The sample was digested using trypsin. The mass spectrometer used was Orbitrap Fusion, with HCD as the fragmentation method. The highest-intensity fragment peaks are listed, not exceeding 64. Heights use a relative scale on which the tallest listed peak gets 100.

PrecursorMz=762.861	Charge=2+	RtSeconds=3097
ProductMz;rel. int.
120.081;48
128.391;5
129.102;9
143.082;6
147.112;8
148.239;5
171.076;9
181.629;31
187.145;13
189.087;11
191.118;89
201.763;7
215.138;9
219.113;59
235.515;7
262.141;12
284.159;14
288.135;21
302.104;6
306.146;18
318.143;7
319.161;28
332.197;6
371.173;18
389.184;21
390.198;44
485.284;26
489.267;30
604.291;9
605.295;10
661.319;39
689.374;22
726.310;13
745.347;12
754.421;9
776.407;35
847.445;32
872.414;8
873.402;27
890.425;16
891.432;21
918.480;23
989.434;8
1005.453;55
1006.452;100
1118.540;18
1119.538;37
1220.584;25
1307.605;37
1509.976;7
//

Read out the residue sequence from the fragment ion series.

Precursor m/z = 762.861, charge = 2+, neutral mass = 1523.707 Da.

We read the y series from the C-terminus, starting from water plus a proton (19.018):
y1 147.112: +128.094 = K
y2 262.141: +115.029 = D
y3 319.161: +57.020 = G
y4 390.198: +71.037 = A
y5 489.267: +99.069 = V
y6 604.291: +115.024 = D
y7 661.319: +57.028 = G
y9 890.425: +229.106 = possibly Q + T (order not shown)
y10 1005.453: +115.028 = D
y11 1118.540: +113.087 = L/I
Intact peptide (MH+) less the final y ion: 406.17 = unidentified residues

b ladder as read from the N-terminus, with a proton (1.007) as the base:
b2 219.113: +218.106 = possibly A + F (order not shown)
b3 306.146: +87.033 = S

b 306.146 plus y 1118.540 differs from the neutral mass plus two protons by 101.04 = T

So far the sequence reads <gap 218.106>STLD<gap 229.106>GDVAGDK, with masses in place of the unread parts. Each L may be isoleucine.

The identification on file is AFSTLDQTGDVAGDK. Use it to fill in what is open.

AF accounts for the 218.106 gap (calc. 218.106).
QT accounts for the 229.106 gap (calc. 229.106).
Total: 1523.710 Da calculated, 1523.707 Da from the precursor.

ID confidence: 0.99
Marked peaks:
- imm. F, 120.08
- y(1)-18, 129.10
- y(1), 147.11
- internal ST-18, 171.08
- internal TL-28, 187.15
- internal ST, 189.09
- a(2), 191.12
- internal TL, 215.14
- b(2), 219.11
- y(2), 262.14
- b(3)-18, 288.14
- b(3), 306.15
- y(3), 319.16
- b(4)-18, 389.18
- y(4), 390.20
- y(5), 489.27
- y(6), 604.29
- y(7), 661.32
- b(7)-18, 745.35
- y(9)-18, 872.41
- y(9)-17, 873.40
- y(9), 890.43
- y(10), 1005.45
- y(11), 1118.54